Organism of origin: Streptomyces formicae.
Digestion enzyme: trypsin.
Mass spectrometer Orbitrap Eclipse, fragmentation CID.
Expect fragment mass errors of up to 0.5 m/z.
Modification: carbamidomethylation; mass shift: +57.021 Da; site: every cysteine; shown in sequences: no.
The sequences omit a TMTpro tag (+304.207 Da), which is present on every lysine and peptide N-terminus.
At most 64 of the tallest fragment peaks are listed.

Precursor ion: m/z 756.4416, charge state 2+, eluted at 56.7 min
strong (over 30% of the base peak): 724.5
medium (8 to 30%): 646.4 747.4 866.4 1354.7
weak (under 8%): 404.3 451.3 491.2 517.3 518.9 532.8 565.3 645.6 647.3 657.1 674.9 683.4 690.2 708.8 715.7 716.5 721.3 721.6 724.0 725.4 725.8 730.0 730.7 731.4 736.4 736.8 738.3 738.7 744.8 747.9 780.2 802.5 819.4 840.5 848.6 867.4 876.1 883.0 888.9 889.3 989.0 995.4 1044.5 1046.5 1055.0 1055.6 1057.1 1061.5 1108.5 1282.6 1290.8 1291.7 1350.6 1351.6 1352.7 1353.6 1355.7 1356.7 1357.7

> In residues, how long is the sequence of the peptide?
8 residues long.

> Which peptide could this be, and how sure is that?
VLEPGM[Oxidation]NK 0.99

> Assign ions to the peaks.
y1+ = 451.3 | y2+ = 565.3 | y5+ = 866.4 | y6+ = 995.4 | y7+ = 1108.5 | b1+ = 404.3 | b2+ = 517.3 | b3+ = 646.4 | b7-NH3+ = 1044.5 | precursor-H2O++ = 747.4 | b3+ iso1 = 647.3 | y5+ iso1 = 867.4

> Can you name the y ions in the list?
y1, y2, y5, y6 and y7.

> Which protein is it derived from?
SD-repeat containing protein B domain-containing protein (KY5_0206c, A0A291Q152), residues 67 to 74.

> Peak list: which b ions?
b1, b2 and b3.

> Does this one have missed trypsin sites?
None present.